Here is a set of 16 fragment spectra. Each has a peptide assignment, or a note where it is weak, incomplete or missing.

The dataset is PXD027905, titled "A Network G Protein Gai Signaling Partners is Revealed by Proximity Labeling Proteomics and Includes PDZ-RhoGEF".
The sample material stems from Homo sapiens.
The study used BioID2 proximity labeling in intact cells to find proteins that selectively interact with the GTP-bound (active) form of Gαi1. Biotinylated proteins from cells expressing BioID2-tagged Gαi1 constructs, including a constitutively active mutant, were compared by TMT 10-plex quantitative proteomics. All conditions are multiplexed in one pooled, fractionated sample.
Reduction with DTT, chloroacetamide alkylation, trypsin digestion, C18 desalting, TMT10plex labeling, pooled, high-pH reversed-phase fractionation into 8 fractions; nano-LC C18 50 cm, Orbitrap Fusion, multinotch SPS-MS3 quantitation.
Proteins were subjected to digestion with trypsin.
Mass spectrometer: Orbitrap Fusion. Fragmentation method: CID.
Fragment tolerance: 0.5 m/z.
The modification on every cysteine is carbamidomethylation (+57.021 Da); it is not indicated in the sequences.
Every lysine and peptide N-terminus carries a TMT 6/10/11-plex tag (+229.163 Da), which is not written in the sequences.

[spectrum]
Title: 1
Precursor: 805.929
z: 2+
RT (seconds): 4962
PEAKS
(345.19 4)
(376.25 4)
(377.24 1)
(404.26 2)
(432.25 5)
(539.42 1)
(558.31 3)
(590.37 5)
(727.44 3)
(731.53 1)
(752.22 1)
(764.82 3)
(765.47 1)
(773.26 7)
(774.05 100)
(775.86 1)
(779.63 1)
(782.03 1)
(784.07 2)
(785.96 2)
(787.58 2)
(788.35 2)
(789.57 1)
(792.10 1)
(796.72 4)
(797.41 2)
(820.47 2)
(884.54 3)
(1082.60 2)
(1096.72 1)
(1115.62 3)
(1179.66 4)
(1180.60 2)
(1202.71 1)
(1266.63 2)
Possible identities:
- DSPPTPTM[Oxidation]YK, very high
Modified residues: oxidation on M8
Calculated monoisotopic mass: 1609.8427 Da
Residues the ladder does not order: P3-T5, P6-Y9
Peak labels: 345.19 [b1]; 376.25 [y1]; 432.25 [b2]; 590.37 [y8^2]; 727.44 [b5]; 884.54 [y5]; 1179.66 [y8]; 1180.60 [y8+i]; 1266.63 [y9]

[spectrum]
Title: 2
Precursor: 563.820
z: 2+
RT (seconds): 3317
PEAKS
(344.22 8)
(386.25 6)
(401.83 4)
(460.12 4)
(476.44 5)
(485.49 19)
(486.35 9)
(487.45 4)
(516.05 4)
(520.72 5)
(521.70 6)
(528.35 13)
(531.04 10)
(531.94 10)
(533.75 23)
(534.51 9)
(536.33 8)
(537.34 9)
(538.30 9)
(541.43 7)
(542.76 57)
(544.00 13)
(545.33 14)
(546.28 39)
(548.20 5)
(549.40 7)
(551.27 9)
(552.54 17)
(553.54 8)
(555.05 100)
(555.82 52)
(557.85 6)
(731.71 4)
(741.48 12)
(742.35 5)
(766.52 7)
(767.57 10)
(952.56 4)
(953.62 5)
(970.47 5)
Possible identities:
- RGAAYGFR, moderate
Peak labels: 386.25 [b1]; 555.05 [precursor-H2O^2]; 741.48 [y7]; 742.35 [y7+i]; 952.56 [b7]

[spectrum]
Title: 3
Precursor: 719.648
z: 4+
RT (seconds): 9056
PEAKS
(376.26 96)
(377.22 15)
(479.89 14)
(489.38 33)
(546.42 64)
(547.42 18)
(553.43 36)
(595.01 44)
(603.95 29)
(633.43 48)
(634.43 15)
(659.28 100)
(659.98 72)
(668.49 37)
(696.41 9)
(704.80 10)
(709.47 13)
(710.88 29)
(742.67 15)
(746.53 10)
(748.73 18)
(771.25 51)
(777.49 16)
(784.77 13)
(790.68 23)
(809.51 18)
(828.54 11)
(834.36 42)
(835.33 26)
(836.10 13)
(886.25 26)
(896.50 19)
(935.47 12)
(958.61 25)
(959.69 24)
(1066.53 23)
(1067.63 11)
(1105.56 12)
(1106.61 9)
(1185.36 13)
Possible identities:
- LDLGSNEFTEVPEVLEQLSGLK, high
Modified residues: only the fixed ones
Calculated monoisotopic mass: 2874.5632 Da
Residues the ladder does not order: L1-E7, V11-Q17
Peak labels: 376.26 [y1]; 377.22 [y1+i]; 479.89 [b7^2]; 489.38 [y2]; 546.42 [y3]; 547.42 [y3+i]; 553.43 [b8^2 or b3-H2O]; 603.95 [b9^2]; 633.43 [y4]; 634.43 [y4+i]; 668.49 [b10^2]; 746.53 [y5]; 771.25 [y12^2]; 886.25 [y14^2]; 958.61 [b7]; 1105.56 [b8]; 1106.61 [b8+i]; 1185.36 [b20-H2O^2]

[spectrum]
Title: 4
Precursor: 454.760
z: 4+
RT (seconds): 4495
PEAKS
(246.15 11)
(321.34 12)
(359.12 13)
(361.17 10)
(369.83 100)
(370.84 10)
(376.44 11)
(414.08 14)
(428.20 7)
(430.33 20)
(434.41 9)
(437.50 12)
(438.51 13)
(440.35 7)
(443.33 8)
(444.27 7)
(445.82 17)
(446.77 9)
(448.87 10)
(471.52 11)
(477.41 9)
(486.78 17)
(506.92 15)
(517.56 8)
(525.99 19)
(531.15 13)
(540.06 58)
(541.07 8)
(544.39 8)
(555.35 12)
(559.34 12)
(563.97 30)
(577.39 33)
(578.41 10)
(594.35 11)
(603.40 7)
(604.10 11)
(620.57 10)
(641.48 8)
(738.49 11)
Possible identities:
- SLFINHHPPGQIAR, very high
Modified residues: only the fixed ones
Calculated monoisotopic mass: 1815.0107 Da
Residues the ladder does not order: S1-L2, G10-Q11, A13-R14
Peak labels: 246.15 [y2]; 321.34 [y6^2]; 359.12 [y3]; 369.83 [y7^2]; 430.33 [b2]; 438.51 [y8^2]; 471.52 [b6^2]; 506.92 [y9^2]; 540.06 [b7^2]; 544.39 [y5]; 559.34 [b3-H2O]; 563.97 [y10^2]; 577.39 [b3]; 578.41 [b3+i]; 620.57 [y11^2]; 641.48 [y6]; 738.49 [y7]

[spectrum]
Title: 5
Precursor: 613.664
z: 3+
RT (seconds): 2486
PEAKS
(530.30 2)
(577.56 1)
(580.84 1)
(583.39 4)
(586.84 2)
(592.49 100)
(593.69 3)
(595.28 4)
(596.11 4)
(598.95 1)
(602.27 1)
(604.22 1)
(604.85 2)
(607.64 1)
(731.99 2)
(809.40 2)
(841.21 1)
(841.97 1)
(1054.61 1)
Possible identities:
- M[Oxidation]ASSSGTATNRPGK, low
Peak labels: -

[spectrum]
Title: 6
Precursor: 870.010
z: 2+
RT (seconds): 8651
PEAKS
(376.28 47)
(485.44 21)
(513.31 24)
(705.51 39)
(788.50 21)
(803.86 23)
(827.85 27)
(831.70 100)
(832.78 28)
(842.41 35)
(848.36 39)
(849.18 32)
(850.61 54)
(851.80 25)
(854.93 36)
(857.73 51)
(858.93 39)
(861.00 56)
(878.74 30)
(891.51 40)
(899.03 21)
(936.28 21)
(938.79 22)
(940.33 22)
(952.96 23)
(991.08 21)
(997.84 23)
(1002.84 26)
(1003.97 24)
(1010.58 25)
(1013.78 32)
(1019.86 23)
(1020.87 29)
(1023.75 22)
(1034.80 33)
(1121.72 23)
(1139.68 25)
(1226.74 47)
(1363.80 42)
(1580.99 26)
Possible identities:
- LGISTFWSLEK, very high
Modified residues: only the fixed ones
Calculated monoisotopic mass: 1738.0071 Da
Residues the ladder does not order: L1-I3, T5-F6, L9-E10
Peak labels: 376.28 [y1]; 485.44 [a3]; 513.31 [b3]; 705.51 [y4]; 861.00 [precursor-H2O^2]; 891.51 [y5]; 1121.72 [b8]; 1139.68 [y7]; 1226.74 [y8]; 1363.80 [b10]

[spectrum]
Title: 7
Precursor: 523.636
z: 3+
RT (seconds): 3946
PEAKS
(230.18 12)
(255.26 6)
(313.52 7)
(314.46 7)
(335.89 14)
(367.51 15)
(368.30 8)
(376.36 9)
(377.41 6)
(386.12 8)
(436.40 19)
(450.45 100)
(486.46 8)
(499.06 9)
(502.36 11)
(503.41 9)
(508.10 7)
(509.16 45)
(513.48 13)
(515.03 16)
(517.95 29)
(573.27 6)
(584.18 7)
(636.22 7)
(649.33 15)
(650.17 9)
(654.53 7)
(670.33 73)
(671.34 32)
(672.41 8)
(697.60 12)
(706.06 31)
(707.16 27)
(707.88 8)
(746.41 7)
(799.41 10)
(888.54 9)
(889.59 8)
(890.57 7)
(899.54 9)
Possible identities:
- RSPTVEPSTLPR, very high
Modified residues: only the fixed ones
Calculated monoisotopic mass: 1567.8885 Da
Residues the ladder does not order: R1-V5, T9-L10, P11-R12
Peak labels: 335.89 [y6^2]; 386.12 [b1 or b5^2]; 450.45 [b6^2]; 486.46 [y4]; 499.06 [b7^2]; 517.95 [precursor-H2O^3]; 573.27 [y5]; 649.33 [b10^2]; 670.33 [y6]; 799.41 [y7]; 899.54 [b6]

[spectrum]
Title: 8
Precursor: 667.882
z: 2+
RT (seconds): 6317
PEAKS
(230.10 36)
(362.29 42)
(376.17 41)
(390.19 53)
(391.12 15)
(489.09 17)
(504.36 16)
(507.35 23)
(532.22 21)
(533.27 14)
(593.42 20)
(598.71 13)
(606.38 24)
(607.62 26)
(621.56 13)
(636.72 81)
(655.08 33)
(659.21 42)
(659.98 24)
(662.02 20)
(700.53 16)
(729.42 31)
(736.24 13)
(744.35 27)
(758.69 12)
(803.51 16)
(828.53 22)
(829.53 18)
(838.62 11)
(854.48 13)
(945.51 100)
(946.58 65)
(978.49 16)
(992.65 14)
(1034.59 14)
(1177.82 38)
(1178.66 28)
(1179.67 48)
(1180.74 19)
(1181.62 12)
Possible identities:
- CPLEVMK, high
Modified residues: only the fixed ones
Calculated monoisotopic mass: 1333.7504 Da
Residues the ladder does not order: P2-E4
Peak labels: 362.29 [a1]; 376.17 [y1]; 390.19 [b1]; 391.12 [b1+i]; 507.35 [y2]; 606.38 [y3]; 659.21 [precursor-H2O^2]; 729.42 [b4]; 828.53 [b5]; 945.51 [y6]; 946.58 [y6+i]

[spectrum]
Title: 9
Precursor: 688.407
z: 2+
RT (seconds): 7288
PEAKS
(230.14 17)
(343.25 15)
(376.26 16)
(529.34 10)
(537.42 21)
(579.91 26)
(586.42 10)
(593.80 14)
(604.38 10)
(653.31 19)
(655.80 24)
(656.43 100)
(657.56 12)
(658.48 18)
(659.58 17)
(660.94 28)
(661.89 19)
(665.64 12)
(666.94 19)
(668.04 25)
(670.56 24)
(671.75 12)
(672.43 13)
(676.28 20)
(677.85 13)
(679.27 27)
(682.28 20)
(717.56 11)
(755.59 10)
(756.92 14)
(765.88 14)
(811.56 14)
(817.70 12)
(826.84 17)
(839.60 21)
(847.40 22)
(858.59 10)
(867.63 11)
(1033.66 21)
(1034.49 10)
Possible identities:
- LWGGPVPPAPR, high
Modified residues: only the fixed ones
Calculated monoisotopic mass: 1374.7975 Da
Residues the ladder does not order: L1-W2, G4-V6, P7-R11
Peak labels: 343.25 [y3 or b1]; 529.34 [b2]; 537.42 [y5]; 586.42 [b3]; 679.27 [precursor-H2O^2]; 839.60 [b6]; 847.40 [y9]; 1033.66 [y10 or b8]

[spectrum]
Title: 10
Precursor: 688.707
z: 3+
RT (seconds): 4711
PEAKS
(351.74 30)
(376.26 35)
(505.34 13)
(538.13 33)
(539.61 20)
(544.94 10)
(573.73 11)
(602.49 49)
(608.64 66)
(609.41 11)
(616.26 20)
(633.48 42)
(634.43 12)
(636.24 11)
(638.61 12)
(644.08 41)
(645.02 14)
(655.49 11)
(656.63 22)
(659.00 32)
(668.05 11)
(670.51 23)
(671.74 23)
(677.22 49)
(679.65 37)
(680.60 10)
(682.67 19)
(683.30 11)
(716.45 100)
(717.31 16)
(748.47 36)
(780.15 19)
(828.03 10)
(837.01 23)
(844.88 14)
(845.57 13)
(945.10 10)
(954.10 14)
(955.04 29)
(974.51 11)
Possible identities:
- KDEENELDQEK, very high
Modified residues: only the fixed ones
Calculated monoisotopic mass: 2063.0991 Da
Residues the ladder does not order: K1-D2, E3-N5
Peak labels: 351.74 [b2^2]; 376.26 [y1]; 505.34 [y2]; 538.13 [b5^2]; 602.49 [b6^2]; 633.48 [y3]; 634.43 [y3+i]; 659.00 [b7^2]; 716.45 [b8^2]; 748.47 [y4]; 844.88 [b10^2]

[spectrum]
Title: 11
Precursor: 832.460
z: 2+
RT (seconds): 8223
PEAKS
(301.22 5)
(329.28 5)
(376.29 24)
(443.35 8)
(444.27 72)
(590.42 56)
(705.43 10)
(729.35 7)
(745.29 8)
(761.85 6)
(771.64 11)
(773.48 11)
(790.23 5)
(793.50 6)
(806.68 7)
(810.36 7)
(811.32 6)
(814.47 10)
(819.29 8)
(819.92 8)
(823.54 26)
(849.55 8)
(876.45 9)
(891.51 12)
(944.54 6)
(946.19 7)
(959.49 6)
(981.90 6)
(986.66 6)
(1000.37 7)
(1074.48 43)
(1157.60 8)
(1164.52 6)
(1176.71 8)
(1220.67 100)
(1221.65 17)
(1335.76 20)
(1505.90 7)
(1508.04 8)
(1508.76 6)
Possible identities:
- VDPTMWDTIK, very high
Modified residues: only the fixed ones
Calculated monoisotopic mass: 1662.9057 Da
Residues the ladder does not order: P3-M5, T8-I9
Peak labels: 301.22 [a1]; 329.28 [b1]; 376.29 [y1]; 444.27 [b2]; 590.42 [y3]; 705.43 [y4]; 773.48 [b5]; 823.54 [precursor-H2O^2]; 891.51 [y5]; 959.49 [b6]; 1074.48 [b7]; 1157.60 [b8-H2O]; 1220.67 [y8]; 1221.65 [y8+i]; 1335.76 [y9]

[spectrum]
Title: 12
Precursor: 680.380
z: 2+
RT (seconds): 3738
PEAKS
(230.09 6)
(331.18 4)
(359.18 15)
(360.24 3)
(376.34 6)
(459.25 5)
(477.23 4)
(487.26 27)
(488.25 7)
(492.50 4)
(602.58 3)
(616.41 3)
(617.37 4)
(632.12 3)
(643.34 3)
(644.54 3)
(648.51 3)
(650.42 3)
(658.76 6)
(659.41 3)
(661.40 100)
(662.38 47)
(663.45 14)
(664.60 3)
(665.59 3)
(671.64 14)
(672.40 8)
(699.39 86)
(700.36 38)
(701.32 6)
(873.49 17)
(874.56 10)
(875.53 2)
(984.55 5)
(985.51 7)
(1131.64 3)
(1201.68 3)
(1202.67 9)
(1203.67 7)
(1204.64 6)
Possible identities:
- EQPDPSTK, very high
Modified residues: only the fixed ones
Calculated monoisotopic mass: 1358.7447 Da
Residues the ladder does not order: P3-D4, P5-S6
Peak labels: 359.18 [b1]; 360.24 [b1+i]; 376.34 [y1]; 477.23 [y2]; 487.26 [b2]; 488.25 [b2+i]; 643.34 [y4-H2O]; 661.40 [y4]; 662.38 [y4+i]; 671.64 [precursor-H2O^2]; 699.39 [b4]; 700.36 [b4+i]; 873.49 [y6]; 874.56 [y6+i]

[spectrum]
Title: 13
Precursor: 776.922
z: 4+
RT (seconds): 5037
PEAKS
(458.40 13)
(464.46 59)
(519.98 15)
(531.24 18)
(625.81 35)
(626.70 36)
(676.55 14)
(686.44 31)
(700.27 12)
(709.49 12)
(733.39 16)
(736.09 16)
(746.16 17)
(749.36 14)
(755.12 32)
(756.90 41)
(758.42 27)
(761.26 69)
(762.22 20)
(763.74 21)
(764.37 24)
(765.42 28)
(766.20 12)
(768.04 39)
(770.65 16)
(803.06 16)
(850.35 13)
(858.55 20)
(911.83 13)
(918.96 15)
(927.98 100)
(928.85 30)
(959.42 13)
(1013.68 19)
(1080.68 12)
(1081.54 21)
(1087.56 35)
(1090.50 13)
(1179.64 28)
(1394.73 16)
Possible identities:
- M[Oxidation]ETTHSFGNPSISVSTQQPPKK, high
Modified residues: oxidation on M1
Calculated monoisotopic mass: 3103.6581 Da
Residues the ladder does not order: M1-S6, G8-N9, P10-S13, S15-Q18
Peak labels: 464.46 [y4^2]; 625.81 [b9^2]; 686.44 [y8^2]; 733.39 [y2]; 736.09 [y9^2]; 765.42 [b12-H2O^2]; 858.55 [b14-H2O^2]; 927.98 [y13^2]; 1013.68 [y15^2]; 1080.68 [b18-H2O^2]; 1087.56 [y16^2]

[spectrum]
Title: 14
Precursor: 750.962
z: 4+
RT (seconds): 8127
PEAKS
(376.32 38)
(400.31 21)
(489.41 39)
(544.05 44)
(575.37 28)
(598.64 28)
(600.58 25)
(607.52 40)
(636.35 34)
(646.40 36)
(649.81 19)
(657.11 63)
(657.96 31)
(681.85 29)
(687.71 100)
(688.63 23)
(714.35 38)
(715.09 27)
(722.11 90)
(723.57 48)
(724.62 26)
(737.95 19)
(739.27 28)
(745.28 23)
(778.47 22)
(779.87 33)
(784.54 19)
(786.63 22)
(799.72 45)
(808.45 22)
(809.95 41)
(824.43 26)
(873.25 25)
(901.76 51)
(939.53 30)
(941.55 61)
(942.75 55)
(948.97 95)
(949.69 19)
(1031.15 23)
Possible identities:
- KELQELNELFKPVVAAQK, very high
Modified residues: only the fixed ones
Calculated monoisotopic mass: 2999.8195 Da
Residues the ladder does not order: K1-E5, N7-E8, F10-K11, P12-V13, A16-Q17
Peak labels: 376.32 [y1]; 544.05 [b5^2]; 575.37 [y3]; 600.58 [b6^2]; 646.40 [y4]; 687.71 [b11^3]; 722.11 [b8^2]; 723.57 [y9^2]; 745.28 [y5]; 778.47 [b9^2]; 779.87 [y10^2]; 901.76 [y12^2]; 939.53 [b4-H2O]; 941.55 [y7]

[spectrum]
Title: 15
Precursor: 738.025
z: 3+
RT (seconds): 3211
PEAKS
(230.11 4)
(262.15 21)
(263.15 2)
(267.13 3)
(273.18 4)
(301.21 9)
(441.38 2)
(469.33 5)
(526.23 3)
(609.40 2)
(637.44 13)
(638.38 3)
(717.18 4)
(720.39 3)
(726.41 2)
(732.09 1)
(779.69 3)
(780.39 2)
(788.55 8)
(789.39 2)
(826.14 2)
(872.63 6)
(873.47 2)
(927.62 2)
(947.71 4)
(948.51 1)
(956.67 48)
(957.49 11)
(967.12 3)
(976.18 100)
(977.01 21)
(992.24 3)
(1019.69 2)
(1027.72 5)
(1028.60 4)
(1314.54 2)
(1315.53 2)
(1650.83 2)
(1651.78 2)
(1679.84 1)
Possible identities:
- APAPAPPPSGSTSCGDRDSR, high
Modified residues: only the fixed ones
Calculated monoisotopic mass: 2211.0541 Da
Residues the ladder does not order: P2-A3, P4-A5, P6-D16, R17-D18
Peak labels: 262.15 [y2]; 267.13 [y4^2]; 273.18 [a1]; 301.21 [b1]; 469.33 [b3]; 526.23 [y15^3]; 637.44 [b5]; 638.38 [b5+i]; 788.55 [y15^2]; 872.63 [y17^2]; 956.67 [y19^2]; 967.12 [b18-H2O^2]; 976.18 [b18^2]; 1019.69 [b19^2]; 1679.84 [b16]

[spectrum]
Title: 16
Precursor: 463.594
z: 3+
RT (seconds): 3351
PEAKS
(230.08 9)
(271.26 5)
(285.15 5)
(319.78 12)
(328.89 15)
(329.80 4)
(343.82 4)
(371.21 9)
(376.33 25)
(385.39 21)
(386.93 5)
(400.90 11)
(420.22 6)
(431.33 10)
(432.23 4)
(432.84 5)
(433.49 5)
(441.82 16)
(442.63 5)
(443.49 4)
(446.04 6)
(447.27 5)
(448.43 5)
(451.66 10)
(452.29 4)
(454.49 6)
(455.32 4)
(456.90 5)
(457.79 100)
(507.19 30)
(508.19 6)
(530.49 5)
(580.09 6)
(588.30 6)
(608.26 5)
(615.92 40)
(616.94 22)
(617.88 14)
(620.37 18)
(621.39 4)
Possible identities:
- TTHSLLSSGTR, very high
Modified residues: only the fixed ones
Calculated monoisotopic mass: 1387.7622 Da
Residues the ladder does not order: T1-S4, S8-R11
Peak labels: 328.89 [b4^2]; 376.33 [b5-H2O^2]; 385.39 [b5^2]; 420.22 [y4]; 441.82 [b6^2]; 457.79 [precursor-H2O^3]; 507.19 [y5]; 508.19 [y5+i]; 620.37 [y6]; 621.39 [y6+i]